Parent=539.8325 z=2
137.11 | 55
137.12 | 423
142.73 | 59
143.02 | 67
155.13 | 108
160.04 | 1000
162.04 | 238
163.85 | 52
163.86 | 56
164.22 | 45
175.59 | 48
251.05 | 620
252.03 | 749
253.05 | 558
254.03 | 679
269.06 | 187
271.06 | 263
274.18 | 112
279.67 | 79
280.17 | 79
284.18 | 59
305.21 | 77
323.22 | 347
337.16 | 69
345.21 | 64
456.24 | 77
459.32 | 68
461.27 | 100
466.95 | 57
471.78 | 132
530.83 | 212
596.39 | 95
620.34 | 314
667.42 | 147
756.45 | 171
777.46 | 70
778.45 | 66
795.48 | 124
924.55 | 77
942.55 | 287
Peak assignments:
m/z 155.13: y(1)
m/z 323.22: y(3)
m/z 459.32: y(4)
m/z 596.39: y(5)
m/z 667.42: y(6)
m/z 795.48: y(7)
m/z 942.55: y(8)
m/z 471.78: y(8)^2
m/z 284.18: b(2)
m/z 620.34: b(5)
m/z 756.45: b(6)
m/z 137.12: y(1)-H2O
m/z 305.21: y(3)-H2O
m/z 778.45: y(7)-NH3
m/z 530.83: p-H2O^2
m/z 337.16: internal QAH
m/z 345.21: internal AHK[Label:13C(6)15N(2)]
Best candidate: K[Label:13C(6)15N(2)]FQAHK[Label:13C(6)15N(2)]PAK[Label:13C(6)15N(2)], probability 99%
Mods: a heavy SILAC label on K1, a heavy SILAC label on K6 and a heavy SILAC label on K9 | Chemical formula: C31[13C]18H79N9[15N]6O11 | Cleavages seen: 7 of 8 | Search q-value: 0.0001 | Organism: Homo sapiens | Neutral mass: 1077.650 Da | Residues whose order the peaks leave open: P7-A8

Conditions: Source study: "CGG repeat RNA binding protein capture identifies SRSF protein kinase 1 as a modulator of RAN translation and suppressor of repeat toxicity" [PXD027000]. Sample: Homo sapiens. Cleavage enzyme: trypsin. Fragmentation by HCD; spectra measured on Orbitrap Fusion.